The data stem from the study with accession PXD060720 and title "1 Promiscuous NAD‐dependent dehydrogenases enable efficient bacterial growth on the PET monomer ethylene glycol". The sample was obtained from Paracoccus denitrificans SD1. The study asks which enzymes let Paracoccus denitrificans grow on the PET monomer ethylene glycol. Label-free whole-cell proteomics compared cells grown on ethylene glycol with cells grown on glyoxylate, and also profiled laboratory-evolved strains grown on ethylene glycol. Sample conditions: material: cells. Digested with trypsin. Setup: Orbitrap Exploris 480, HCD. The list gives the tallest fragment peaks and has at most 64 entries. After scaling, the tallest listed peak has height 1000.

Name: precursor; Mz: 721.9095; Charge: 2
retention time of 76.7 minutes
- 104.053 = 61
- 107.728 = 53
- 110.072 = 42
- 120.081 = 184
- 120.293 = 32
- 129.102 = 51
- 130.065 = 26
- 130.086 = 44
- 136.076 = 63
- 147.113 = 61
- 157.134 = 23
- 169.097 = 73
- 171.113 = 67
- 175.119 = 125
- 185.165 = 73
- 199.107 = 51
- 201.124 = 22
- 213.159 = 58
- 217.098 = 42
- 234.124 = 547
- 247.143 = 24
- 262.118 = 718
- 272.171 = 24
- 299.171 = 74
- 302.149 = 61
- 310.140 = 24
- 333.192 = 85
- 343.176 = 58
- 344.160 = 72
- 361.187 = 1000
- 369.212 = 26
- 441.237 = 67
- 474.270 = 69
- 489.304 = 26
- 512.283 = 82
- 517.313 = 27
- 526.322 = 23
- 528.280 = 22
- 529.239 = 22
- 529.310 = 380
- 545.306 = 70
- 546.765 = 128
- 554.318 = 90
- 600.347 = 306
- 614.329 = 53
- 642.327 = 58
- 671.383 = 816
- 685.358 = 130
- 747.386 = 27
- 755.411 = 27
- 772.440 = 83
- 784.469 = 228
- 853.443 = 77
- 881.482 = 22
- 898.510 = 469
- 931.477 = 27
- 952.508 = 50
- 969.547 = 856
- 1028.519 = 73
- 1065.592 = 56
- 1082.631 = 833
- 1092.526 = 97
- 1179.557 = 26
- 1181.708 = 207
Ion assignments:
y1 +R 175.119
y5 529.310
y6 +A 600.347
y7 +A 671.383
y8 +I 784.469
y9 +N 898.510
y10 +A 969.547
y11 +I 1082.631
y12 +V 1181.708
b2 +NF 262.118
b3 +V 361.187
b4 +I 474.270
b5 +A 545.306
b7 +NI 772.440
y5-NH3 512.283
y9-NH3 881.482
b3-H2O 343.176
b3-NH3 344.160
b5-NH3 528.280
b6-NH3 642.327
b7-NH3 755.411
a2 234.124
a3 333.192
a5 517.313
internal AP 169.097
internal GL 171.113
internal VI-CO 185.165
internal VI 213.159
internal FV 247.143
internal IAN 299.171
F immonium 120.081
Leading candidate: NFVIANIAAPSGLR, 99%
Mods: none; Precursor error: +0.2 ppm; Explained intensity: 82%; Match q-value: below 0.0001; Source protein: Large ribosomal subunit protein bL25 (rplY, A1B9E9); Location: 179-192; Observed mass: 1441.804 Da; Order not shown by the fragments: N1-F2, P10-L13